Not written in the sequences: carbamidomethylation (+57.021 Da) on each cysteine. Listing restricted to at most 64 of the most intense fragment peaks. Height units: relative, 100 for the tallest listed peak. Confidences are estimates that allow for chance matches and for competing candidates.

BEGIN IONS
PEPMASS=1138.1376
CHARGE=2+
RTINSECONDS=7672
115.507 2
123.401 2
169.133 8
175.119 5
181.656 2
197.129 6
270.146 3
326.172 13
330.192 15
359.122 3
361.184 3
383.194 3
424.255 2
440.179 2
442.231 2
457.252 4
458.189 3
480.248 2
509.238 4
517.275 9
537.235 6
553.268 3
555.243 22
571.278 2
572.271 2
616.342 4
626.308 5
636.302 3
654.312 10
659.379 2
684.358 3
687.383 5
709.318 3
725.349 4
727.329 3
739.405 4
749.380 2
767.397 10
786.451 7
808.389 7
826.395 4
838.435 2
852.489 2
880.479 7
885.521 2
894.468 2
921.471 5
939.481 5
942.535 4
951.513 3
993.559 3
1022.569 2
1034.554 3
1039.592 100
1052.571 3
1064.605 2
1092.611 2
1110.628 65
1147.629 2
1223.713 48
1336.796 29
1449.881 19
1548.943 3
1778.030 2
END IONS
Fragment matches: {"y1": 175.119, "y3": 361.184, "y5": 517.275, "y6": 616.342, "y7": 687.383, "y8": 786.451, "y9": 885.521, "y10": 942.535, "y11": 1039.592, "y12": 1110.628, "y13": 1223.713, "y14": 1336.796, "y15": 1449.881, "y16": 1548.943, "y19": 1778.030, "b3": 270.146, "b8": 727.329, "b9": 826.395, "b10": 939.481, "b11": 1052.571, "y11-NH3": 1022.569, "y12-H2O": 1092.611, "y18-NH3 2+": 852.489, "b5-H2O": 480.248, "b8-H2O": 709.318, "b9-H2O": 808.389, "b10-H2O": 921.471, "b11-H2O": 1034.554, "b12-H2O": 1147.629, "PV-CO internal": 169.133, "PV internal": 197.129, "PVE internal": 326.172, "EGGD internal": 359.122, "PVEG internal": 383.194, "PGVVA internal": 424.255, "PVEGGD internal": 555.243}
Proposed peptide: TAPVEGGDVLLLAPGVVAVGVGER
ID confidence: almost certain, 99%
Modifications: none
Elemental formula: C101H171N27O32
Error: +1.0 ppm
Explained intensity: 79%
Backbone bonds with an ion: 16 of 23
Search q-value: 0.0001
Protein: Arginine deiminase (arcA, P9WQ05)
Species: Mycobacterium tuberculosis
Observed mass: 2274.261 Da

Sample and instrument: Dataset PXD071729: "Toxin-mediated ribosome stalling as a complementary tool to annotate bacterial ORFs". This sample is of Mycobacterium tuberculosis H37Rv origin. Proteins were digested with trypsin. The instrument in this experiment was Orbitrap Eclipse.